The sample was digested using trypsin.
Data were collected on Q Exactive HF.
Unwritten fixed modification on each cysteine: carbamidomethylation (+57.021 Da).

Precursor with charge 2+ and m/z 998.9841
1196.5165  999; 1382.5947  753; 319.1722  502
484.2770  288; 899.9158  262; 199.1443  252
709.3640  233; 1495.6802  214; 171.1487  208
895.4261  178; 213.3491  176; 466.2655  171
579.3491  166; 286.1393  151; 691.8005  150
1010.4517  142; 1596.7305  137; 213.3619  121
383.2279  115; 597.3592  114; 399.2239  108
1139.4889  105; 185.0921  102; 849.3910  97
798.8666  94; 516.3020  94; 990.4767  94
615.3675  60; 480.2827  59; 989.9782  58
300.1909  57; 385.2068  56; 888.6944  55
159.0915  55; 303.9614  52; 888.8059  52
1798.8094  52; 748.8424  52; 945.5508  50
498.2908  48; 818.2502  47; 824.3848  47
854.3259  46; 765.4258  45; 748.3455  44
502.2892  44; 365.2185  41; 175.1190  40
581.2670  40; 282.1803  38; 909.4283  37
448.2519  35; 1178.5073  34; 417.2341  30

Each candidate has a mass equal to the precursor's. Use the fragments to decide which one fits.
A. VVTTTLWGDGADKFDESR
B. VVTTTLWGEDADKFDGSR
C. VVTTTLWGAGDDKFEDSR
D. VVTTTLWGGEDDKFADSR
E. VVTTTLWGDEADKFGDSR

Option B. Matched b and y ions: 16 for A, 22 for B, 16 for C, 16 for D and 20 for E.

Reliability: 0.99
Annotated peaks:
immonium W	159.0915
a2	171.1487
y1	175.1190
b2	199.1443
b3-18	282.1803
b3	300.1909
y3	319.1722
b4-18	383.2279
int. TTTL	417.2341
b5-18	484.2770
b5	502.2892
y5	581.2670
b6-18	597.3592
b6	615.3675
y12^2	691.8005
y6	709.3640
y13^2	748.3455
y13^2+i	748.8424
y14^2	798.8666
y7	824.3848
y15^2	849.3910
y8	895.4261
y16^2	899.9158
parent-18^2	989.9782
parent-17^2	990.4767
y9	1010.4517
y10	1139.4889
y11-18	1178.5073
y11	1196.5165
y12	1382.5947
y13	1495.6802
y14	1596.7305
y16	1798.8094